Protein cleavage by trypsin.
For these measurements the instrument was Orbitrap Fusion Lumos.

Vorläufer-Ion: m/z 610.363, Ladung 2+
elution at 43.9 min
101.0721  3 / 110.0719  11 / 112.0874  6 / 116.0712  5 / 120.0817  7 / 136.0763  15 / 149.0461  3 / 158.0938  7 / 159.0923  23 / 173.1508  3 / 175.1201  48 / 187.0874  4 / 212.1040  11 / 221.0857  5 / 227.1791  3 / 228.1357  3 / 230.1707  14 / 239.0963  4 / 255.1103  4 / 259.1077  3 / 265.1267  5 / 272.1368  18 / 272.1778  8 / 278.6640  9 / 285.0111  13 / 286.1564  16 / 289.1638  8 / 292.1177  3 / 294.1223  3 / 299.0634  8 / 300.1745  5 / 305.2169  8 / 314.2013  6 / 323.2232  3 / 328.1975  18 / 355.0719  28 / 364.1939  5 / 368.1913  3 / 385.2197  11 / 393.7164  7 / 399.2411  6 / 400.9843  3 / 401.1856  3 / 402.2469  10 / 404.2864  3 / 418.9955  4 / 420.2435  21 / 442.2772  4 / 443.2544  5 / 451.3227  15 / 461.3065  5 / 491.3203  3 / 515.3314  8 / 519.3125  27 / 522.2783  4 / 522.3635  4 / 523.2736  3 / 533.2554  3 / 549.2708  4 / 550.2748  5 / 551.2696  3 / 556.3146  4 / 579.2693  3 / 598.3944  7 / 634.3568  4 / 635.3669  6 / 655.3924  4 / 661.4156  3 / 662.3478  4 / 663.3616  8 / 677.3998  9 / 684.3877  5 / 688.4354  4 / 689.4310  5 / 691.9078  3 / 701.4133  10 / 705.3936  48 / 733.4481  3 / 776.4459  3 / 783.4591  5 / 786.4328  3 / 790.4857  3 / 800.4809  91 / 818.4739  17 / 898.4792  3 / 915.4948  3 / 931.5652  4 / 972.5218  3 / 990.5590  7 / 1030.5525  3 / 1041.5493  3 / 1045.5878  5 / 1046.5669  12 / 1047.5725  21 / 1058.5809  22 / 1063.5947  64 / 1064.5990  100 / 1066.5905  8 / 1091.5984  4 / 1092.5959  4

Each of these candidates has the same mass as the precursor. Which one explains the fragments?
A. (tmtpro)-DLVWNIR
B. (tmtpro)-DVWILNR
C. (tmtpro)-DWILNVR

B
Matched b and y ions stand at 6 for A, 11 for B and 4 for C.

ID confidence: 99%
Peak identities: 112.0874 -> immonium R-NH3; 158.0938 -> y1-NH3; 159.0923 -> immonium W; 175.1201 -> y1; 272.1368 -> y2-NH3; 289.1638 -> y2; 305.2169 -> intact tag; 385.2197 -> y3-NH3; 399.2411 -> int. VWI; 402.2469 -> y3; 420.2435 -> b1; 491.3203 -> a2; 515.3314 -> y4; 519.3125 -> b2; 677.3998 -> a3; 684.3877 -> y5-NH3; 701.4133 -> y5; 705.3936 -> b3; 783.4591 -> y6-NH3; 790.4857 -> a4; 800.4809 -> y6; 818.4739 -> b4; 931.5652 -> b5